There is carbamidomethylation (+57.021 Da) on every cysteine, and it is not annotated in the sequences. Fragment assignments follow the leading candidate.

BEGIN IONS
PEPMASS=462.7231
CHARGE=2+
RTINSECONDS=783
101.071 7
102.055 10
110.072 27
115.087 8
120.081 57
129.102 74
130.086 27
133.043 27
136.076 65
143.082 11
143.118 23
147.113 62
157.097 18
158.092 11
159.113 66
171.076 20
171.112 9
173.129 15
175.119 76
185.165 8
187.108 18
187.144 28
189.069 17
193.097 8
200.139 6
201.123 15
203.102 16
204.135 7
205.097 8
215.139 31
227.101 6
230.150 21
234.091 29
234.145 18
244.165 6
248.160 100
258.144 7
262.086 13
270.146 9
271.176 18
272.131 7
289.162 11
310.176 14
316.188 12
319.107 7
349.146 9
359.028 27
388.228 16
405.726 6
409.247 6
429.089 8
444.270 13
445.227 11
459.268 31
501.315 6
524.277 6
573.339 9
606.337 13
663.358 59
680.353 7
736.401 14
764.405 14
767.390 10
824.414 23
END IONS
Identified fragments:
175.12,y1 +R
289.16,y2 +N
388.23,y3 +V
459.27,y4 +A
606.34,y5 +F
663.36,y6 +G
764.41,y7 +T
262.09,b2 +CT
319.11,b3 +G
158.09,y1-NH3
133.04,a1
234.09,a2
120.08,imm. F
Rank 1: CTGFAVNR [99%]
Explained intensity: 27%; Bonds covered: 7 of 7; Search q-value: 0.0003; Cleavage: one end was not made by the enzyme; Stretches of unproven order: none

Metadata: The sample under study is from Arabidopsis thaliana. Experimental condition: material: anthers; time: flower stage 12-15; genotype: wild type; extract: anti-FLAG immunoprecipitation. Protein cleavage by trypsin. Recorded with HCD fragmentation (instrument: LTQ).